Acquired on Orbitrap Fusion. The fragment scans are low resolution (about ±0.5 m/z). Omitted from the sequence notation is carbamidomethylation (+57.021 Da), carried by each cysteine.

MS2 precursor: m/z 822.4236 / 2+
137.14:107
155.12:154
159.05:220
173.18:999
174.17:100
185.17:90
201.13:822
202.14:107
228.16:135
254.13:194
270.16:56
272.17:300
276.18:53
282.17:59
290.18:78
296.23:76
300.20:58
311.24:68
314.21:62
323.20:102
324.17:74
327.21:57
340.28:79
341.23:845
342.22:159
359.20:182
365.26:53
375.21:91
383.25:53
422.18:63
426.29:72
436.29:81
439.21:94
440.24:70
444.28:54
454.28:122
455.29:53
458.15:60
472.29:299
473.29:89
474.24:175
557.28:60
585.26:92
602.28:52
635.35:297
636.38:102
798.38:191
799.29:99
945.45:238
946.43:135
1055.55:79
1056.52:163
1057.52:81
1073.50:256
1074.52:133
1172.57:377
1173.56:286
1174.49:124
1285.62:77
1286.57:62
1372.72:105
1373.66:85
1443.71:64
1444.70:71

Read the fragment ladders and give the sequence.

The precursor is at m/z 822.4236, its charge is 2+, and its neutral mass is 1642.833 Da.

y fragments, read from the C-terminus, starting with one water and one proton (19.018):
y(n) 155.12: +136.10 = a gap, left open
y(n) 341.23: +186.11 = W
y(n) 635.35: +294.12 = a gap (could be F + F, or F + M(+15.99), or M + Y, or M(+15.99) + M(+15.99), in either order)
y(n) 798.38: +163.03 = Y
y(n) 945.45: +147.07 = F
y(n) 1073.50: +128.05 = K/Q
y(n) 1172.57: +99.07 = V
y(n) 1372.72: +200.15 = a gap (could be A + E, or L/I + S, or T + V, in either order)
y(n) 1443.71: +70.99 = A
Subtracting the last y ion from MH+: 200.13 = a gap (could be A + E, or L/I + S, or T + V, in either order)

b ladder (N-terminus first), start = proton (1.007):
b2 201.13: +200.12 = a gap (could be A + E, or L/I + S, or T + V, in either order)
b3 272.17: +71.04 = A
b4 359.20: +87.03 = S

Joining the ladders at b 359.20 and y 1172.57: 113.08 = L/I

These singly charged ions give only part of the sequence: [200.12 Da]ASLV(K/Q)FY[294.12 Da]W[136.10 Da]. Each L may be isoleucine.

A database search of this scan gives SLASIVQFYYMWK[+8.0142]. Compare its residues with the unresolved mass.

The gap of 200.12 is SL, calculated 200.116.
The gap of 294.12 is YM, calculated 294.104.
The gap of 136.10 is K[+8.0142], calculated 136.109.
Whole peptide: calculated 1642.831 Da, measured 1642.833.

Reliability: 0.99
Assignments: 155.12 = y1, 341.23 = y2, 635.35 = y4, 798.38 = y5, 945.45 = y6, 1073.50 = y7, 1172.57 = y8, 1372.72 = y10, 1443.71 = y11, 201.13 = b2, 272.17 = b3, 359.20 = b4, 137.14 = y1-H2O, 323.20 = y2-H2O, 1055.55 = y7-H2O, 1056.52 = y7-NH3, 254.13 = b3-H2O, 173.18 = a2, 444.28 = a5, 454.28 = b5-H2O or y3-H2O, 472.29 = y3 or b5, 159.05 = imm(W), 636.38 = y4 isotope, 799.29 = y5 isotope, 946.43 = y6 isotope, 1057.52 = y7-NH3 isotope, 1074.52 = y7 isotope, 1173.56 = y8 isotope, 1373.66 = y10 isotope, 1444.70 = y11 isotope